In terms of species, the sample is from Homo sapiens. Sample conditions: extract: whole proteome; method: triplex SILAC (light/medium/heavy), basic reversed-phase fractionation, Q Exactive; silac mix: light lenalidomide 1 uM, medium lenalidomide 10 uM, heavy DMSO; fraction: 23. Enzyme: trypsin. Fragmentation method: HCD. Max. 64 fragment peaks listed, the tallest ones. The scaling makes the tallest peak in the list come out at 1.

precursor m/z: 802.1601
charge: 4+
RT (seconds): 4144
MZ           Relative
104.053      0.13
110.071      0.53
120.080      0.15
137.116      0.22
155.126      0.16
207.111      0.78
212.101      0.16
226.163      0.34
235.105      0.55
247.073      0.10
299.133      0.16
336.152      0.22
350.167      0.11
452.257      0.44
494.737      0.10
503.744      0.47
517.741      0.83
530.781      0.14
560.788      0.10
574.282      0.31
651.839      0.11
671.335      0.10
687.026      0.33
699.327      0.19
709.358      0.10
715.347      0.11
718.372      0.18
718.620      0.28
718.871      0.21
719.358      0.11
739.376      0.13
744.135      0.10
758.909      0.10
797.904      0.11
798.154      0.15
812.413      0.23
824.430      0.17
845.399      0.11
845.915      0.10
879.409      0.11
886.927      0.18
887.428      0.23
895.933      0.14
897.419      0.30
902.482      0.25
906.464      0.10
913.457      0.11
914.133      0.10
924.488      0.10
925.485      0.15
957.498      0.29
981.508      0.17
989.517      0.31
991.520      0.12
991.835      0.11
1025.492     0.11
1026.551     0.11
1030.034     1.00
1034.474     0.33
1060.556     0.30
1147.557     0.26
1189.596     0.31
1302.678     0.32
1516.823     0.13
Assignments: 824.430 is y15²⁺ | 924.488 is y17²⁺ | 981.508 is y18²⁺ | 1030.034 is y19²⁺ | 687.026 is y19³⁺ | 957.498 is y26³⁺ | 235.105 is b2 | 336.152 is b3 | 897.419 is b8 | 1034.474 is b9 | 517.741 is b9²⁺ | 1147.557 is b10 | 574.282 is b10²⁺ | 812.413 is y7-NH3 | 879.409 is b8-H2O | 207.111 is a2 | 797.904 is precursor-NH3⁴⁺ | 212.101 is int PN | 299.133 is int PNS | 699.327 is int PHQQAH | 104.053 is M immonium | 110.071 is H immonium | 120.080 is F immonium | 798.154 is precursor-NH3⁴⁺ 13C
Proposed peptides:
1) SFTPHQQAHIPNSIM[+15.9949]TILEASGKQEPEAK	85%
Mods: oxidation on M15
Elemental formula: C139H221N39O46S
Monoisotopic mass: 3204.5874 Da
Error: +7.5 ppm
Cleavages seen: 8 of 28
Source protein: Symplekin (SYMPK, Q92797)
Measured neutral mass: 3204.611 Da